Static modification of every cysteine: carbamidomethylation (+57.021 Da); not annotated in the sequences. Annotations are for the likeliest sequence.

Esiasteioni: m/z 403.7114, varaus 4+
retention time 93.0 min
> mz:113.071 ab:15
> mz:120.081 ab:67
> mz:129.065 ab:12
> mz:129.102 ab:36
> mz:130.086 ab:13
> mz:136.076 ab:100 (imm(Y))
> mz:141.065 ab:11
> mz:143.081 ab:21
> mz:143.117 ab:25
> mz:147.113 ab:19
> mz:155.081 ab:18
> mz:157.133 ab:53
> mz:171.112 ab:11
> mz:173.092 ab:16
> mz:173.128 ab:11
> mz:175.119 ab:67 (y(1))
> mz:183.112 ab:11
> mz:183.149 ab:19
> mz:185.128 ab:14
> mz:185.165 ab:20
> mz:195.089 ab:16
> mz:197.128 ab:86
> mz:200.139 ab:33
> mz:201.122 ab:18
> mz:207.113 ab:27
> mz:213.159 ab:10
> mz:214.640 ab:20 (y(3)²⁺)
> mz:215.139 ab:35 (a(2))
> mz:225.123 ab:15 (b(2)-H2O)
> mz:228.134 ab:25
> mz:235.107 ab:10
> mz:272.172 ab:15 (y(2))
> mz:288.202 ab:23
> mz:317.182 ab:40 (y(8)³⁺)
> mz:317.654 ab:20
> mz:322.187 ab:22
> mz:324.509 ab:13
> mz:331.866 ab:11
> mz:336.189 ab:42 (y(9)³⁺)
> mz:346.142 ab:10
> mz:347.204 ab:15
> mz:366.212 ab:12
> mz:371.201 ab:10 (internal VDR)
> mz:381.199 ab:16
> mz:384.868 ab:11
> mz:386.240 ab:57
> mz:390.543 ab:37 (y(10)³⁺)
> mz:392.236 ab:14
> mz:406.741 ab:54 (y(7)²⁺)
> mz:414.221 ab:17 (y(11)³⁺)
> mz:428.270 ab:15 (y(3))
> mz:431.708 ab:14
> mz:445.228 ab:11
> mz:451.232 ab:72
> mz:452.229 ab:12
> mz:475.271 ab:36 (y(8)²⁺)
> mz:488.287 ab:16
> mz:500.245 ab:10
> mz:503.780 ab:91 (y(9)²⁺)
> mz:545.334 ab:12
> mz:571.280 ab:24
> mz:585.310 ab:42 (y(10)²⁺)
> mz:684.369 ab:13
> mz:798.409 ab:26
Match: ELEAYGHGLVDRPR [0.99]
Modified residues: none
Formula: C70H110N22O22
Monoisotopic mass: 1610.8165 Da
Precursor mass error: -0.0 ppm
Intensity explained: 38%
Neutral mass: 1610.816 Da

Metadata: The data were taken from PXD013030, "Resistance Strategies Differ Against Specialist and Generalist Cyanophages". Sample details: organism: Synechococcus; treatment: cyanophage infection. Cleavage enzyme: trypsin. The fragmentation method was HCD, and the measurements were made on Q Exactive.